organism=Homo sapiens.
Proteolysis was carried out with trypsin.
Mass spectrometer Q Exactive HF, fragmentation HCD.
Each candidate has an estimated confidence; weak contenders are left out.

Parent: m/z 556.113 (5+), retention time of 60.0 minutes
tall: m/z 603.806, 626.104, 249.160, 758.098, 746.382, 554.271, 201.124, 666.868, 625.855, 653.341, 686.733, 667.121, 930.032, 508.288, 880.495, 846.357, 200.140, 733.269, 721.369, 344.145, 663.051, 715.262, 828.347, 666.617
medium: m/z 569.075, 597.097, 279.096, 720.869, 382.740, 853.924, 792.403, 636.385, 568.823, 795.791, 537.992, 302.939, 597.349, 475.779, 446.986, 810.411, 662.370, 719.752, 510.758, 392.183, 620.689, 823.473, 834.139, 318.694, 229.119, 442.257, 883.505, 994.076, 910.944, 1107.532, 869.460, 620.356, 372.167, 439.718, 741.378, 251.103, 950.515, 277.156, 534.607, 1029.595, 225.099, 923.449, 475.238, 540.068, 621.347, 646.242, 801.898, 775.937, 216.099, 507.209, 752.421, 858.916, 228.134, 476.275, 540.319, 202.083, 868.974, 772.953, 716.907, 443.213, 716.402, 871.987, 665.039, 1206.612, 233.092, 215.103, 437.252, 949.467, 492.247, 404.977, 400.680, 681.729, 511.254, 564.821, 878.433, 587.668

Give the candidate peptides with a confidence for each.
1) LYDIDVAKVNTLIRPDGEKKAYVR (very strong, 99%)

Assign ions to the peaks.
437.252 is y3, 508.288 is y4, 636.385 is y5, 318.694 is y5(2+), 382.740 is y6(2+), 475.779 is y8(2+), 716.402 is y12(2+), 772.953 is y13(2+), 823.473 is y14(2+), 880.495 is y15(2+), 930.032 is y16(2+), 620.356 is y16(3+), 994.076 is y17(2+), 663.051 is y17(3+), 1029.595 is y18(2+), 686.733 is y18(3+), 719.752 is y19(3+), 758.098 is y20(3+), 795.791 is y21(3+), 834.139 is y22(3+), 277.156 is b2, 392.183 is b3, 871.987 is y15-17(2+), 249.160 is a2, 344.145 is internal-DID, 443.213 is internal-DIDV, 507.209 is internal-YDID, 620.689 is y16(3+) iso1, 716.907 is y12(2+) iso1

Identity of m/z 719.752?
Ion y19(3+) is the peak at m/z 719.752: the last 19 residues (VAKVNTLIRPDGEKKAYVR), charge 3+.

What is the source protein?
Large ribosomal subunit protein uL23 (RPL23A, P62750), residues 116 to 139.

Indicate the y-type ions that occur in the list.
y3, y4, y5, y6, y8, y12, y13, y14, y15, y16, y17, y18, y19, y20, y21 and y22.